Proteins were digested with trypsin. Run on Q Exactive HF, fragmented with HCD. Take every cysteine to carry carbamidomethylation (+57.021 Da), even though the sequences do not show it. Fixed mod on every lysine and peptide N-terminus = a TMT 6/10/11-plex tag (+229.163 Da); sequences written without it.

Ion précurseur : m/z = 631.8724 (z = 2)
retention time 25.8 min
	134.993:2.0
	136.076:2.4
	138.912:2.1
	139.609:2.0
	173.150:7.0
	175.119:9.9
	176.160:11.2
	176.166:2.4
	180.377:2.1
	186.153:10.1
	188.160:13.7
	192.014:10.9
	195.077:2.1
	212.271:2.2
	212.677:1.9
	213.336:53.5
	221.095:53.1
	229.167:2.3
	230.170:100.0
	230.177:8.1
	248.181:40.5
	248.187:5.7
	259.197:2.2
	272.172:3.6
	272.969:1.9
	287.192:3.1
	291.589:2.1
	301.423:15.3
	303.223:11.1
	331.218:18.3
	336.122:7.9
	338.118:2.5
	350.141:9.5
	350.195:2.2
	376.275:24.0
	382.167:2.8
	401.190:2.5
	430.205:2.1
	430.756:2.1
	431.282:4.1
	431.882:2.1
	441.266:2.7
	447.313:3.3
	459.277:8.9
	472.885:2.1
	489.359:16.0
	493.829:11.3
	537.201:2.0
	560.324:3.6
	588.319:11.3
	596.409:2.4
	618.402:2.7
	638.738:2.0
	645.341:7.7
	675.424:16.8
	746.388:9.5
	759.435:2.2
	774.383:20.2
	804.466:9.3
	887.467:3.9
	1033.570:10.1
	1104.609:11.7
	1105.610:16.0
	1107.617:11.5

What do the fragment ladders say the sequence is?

Precursor m/z 631.8724 at 2+ works out to 1261.730 Da neutral mass.

Start at 19.018 (water plus a proton) and follow the y series from the C-terminus:
y1 376.275: +357.257 = K(+229.16)
y2 489.359: +113.084 = L/I
y3 618.402: +129.043 = E
y4 675.424: +57.022 = G
y5 804.466: +129.042 = E
What is left from the last y ion to MH+: 458.27 = a gap that may be Q + T, after taking off the terminal +229.16 (this step gives no order)

b ions read from the N-terminal end; the starting point is a proton (1.007):
b1 331.218: +330.211 = T with the terminal +229.16
b2 459.277: +128.059 = Q
b3 588.319: +129.042 = E
b4 645.341: +57.022 = G
b5 774.383: +129.042 = E
b6 887.467: +113.084 = L/I
What remains between the final b ion and the whole peptide (MH+, less water)? 357.26 = K(+229.16)

The match is TQEGELK (calculated mass 1261.728 Da). The masses do not tell L from I, so that choice is not read from the ladders.

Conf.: very strong, 99%
Assignments: tag ion 230.17, a1+ 303.22, b1+ 331.22, y1+ 376.28, a2+ 431.28, b2-H2O+ 441.27, b2+ 459.28, y2+ 489.36, a3+ 560.32, b3+ 588.32, y3+ 618.40, b4+ 645.34, y4+ 675.42, a5+ 746.39, b5+ 774.38, y5+ 804.47, b6+ 887.47